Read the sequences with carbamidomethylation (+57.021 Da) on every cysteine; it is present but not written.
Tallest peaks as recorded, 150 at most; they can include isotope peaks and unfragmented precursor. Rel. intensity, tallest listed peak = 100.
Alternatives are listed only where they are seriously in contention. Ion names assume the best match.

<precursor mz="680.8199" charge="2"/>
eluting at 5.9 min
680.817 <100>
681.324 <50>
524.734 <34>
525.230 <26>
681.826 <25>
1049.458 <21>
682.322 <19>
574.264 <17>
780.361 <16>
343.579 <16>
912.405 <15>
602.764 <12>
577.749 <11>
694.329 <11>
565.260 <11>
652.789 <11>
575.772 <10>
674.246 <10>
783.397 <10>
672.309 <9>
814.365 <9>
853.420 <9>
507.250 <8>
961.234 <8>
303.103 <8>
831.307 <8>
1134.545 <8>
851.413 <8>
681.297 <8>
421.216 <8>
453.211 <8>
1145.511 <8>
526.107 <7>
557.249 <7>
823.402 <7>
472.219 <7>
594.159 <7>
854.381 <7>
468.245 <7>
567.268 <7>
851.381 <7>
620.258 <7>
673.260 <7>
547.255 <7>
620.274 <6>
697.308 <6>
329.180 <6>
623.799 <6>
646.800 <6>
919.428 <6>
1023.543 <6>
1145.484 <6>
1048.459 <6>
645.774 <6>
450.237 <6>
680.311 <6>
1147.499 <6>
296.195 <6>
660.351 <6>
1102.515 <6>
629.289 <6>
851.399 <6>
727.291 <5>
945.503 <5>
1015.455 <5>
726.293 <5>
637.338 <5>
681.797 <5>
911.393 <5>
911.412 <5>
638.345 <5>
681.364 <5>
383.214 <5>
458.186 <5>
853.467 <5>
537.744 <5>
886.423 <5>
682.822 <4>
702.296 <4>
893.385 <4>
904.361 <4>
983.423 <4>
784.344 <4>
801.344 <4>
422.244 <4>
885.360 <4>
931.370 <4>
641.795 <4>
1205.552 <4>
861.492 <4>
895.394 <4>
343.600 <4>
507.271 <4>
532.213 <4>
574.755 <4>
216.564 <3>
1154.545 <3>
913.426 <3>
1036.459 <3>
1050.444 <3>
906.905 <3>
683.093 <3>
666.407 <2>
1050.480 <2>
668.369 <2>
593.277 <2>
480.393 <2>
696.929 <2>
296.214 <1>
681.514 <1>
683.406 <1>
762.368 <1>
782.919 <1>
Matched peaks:
524.734 y10^2+
574.264 y11^2+
780.361 b8
565.260 y11-H2O^2+
672.309 prec-NH3^2+
823.402 a9
854.381 y8
329.180 y3-H2O
623.799 y12^2+
1048.459 y10
450.237 b4
851.399 b9
911.412 y9
893.385 y9-H2O
422.244 a4
507.271 b5
Top hit: NVVHGASN(+0.98)AYEAK [near certain]
PTMs: deamidation on N8
Error: -12.2 ppm
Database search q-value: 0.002

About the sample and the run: Conditions of this sample: organism: Macaca fascicularis; material: sperm. The peptides come from proteins digested with trypsin. Acquired on timsTOF Pro.